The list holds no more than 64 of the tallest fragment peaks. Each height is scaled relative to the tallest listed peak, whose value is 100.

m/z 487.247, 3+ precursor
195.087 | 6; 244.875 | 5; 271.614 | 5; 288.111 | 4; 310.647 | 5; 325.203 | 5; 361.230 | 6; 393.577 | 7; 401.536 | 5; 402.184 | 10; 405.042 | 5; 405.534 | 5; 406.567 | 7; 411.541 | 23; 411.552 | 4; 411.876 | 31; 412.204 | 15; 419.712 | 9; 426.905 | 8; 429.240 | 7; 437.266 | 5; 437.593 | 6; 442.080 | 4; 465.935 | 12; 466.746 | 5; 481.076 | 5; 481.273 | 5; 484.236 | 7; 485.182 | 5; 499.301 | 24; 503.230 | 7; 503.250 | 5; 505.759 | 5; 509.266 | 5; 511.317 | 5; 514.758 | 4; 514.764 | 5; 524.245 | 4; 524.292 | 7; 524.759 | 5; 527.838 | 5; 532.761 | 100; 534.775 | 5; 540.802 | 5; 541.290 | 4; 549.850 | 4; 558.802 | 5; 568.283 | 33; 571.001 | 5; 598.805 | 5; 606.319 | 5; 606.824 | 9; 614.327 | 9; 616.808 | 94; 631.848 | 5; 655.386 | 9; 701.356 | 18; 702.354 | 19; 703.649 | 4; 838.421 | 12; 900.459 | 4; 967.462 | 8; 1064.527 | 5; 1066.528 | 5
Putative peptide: GGLPAPEHSDNPLR (prob. 99%)
Mods: none; Chemical formula: C62H98N20O21; Theoretical neutral mass: 1458.7215 Da; Backbone bonds with an ion: 8 of 13; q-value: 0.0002; From protein: Alpha-aminoadipic semialdehyde synthase, mitochondrial (Aass, Q99K67); Protein positions: 634-647; Protein's organism: Mus musculus; Precursor neutral mass: 1458.719 Da; Residues the ladder does not order: G1-L3, N11-R14
Ions assigned: y11 3+ at 411.541 | y11 3+ 13C at 411.876 | y7 2+ at 419.712 | y8 2+ at 484.236 | y4 at 499.301 | y9-NH3 2+ at 524.245 | y9 2+ at 532.761 | y10 2+ at 568.283 | y5 at 614.327 | y11 2+ at 616.808 | y6 at 701.356 | y7 at 838.421 | y8 at 967.462 | y9 at 1064.527

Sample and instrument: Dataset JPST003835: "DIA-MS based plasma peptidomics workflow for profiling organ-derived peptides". The sample comes from Mus musculus. Which protease was used? None; the peptides were measured undigested. MS/MS acquired on timsTOF HT.